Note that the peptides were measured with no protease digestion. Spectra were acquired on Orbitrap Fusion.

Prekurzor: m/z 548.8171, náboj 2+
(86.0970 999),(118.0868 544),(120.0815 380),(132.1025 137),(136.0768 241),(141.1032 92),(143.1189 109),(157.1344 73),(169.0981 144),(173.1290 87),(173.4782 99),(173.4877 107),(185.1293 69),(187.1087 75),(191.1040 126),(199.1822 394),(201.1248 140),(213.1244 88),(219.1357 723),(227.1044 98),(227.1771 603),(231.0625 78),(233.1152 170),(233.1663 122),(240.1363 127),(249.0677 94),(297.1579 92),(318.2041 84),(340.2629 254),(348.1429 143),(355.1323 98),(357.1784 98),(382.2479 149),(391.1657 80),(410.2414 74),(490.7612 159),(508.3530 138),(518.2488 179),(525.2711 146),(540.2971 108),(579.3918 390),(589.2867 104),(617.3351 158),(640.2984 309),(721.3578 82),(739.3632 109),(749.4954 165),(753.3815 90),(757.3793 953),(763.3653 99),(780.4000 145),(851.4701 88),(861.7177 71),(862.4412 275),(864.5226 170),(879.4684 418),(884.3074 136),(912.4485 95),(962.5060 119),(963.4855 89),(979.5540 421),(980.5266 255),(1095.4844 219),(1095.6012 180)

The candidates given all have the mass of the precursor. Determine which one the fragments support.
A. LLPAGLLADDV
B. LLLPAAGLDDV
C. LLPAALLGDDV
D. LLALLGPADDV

Chosen: B (LLLPAAGLDDV). Matched b and y fragment ions: 7 for A, 13 for B, 9 for C and 7 for D.

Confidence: 0.99
What each peak is: immonium L/I = 86.0970, y1 = 118.0868, PA-CO internal = 141.1032, PA internal = 169.0981, a2 = 199.1822, b2 = 227.1771, DD internal = 231.0625, y2 = 233.1152, PAA internal = 240.1363, PAAG internal = 297.1579, b3 = 340.2629, y3 = 348.1429, AGLD internal = 357.1784, PAAGL internal = 410.2414, b5 = 508.3530, y5 = 518.2488, PAAGLD internal = 525.2711, b6 = 579.3918, y6 = 589.2867, y8-H2O = 739.3632, b8 = 749.4954, y8 = 757.3793, b9 = 864.5226, b10 = 979.5540